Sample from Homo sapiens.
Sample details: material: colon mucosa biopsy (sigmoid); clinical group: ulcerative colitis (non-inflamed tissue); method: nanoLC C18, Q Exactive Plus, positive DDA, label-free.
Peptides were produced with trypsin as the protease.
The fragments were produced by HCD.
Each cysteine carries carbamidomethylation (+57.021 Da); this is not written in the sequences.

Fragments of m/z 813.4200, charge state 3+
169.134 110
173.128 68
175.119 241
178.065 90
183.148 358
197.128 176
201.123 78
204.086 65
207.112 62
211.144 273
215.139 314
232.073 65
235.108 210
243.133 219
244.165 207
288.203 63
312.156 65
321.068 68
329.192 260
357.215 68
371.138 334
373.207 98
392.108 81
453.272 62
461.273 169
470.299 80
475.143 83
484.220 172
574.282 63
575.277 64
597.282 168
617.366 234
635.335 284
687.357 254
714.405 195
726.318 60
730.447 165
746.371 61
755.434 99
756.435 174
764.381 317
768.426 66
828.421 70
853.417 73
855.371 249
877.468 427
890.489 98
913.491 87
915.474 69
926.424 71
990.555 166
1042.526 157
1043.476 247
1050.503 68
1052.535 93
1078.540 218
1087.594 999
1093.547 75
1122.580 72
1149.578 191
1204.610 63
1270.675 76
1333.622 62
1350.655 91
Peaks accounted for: 461.273: y4; 635.335: y6 +SS; 764.381: y7 +E; 877.468: y8 +I; 990.555: y9 +I; 1087.594: y10 +P; 470.299: b4; 617.366: b5 +F; 730.447: b6 +L; 890.489: b7 +C; 1050.503: b8 +C; 1350.655: b11 +ATQ; 357.215: y3-NH3; 746.371: y7-H2O; 453.272: b4-NH3; 1333.622: b11-NH3; 828.421: b14-H2O 2+; 392.108: int. CCA
Best hit: KLEVFLCCATQPIIESSSNIK selected as M+1, probability 0.90
Modifications: only the fixed ones; Theoretical neutral mass: 2436.2393 Da; Explained intensity: 35%; Backbone bonds with an ion: 11 of 20; Protein: Protein XRP2 (RP2, O75695); Residues: 124-144; Precursor neutral mass: 2437.238 Da (M+1 peak); Stretches of unproven order: K1-V4, A9-Q11, S18-K21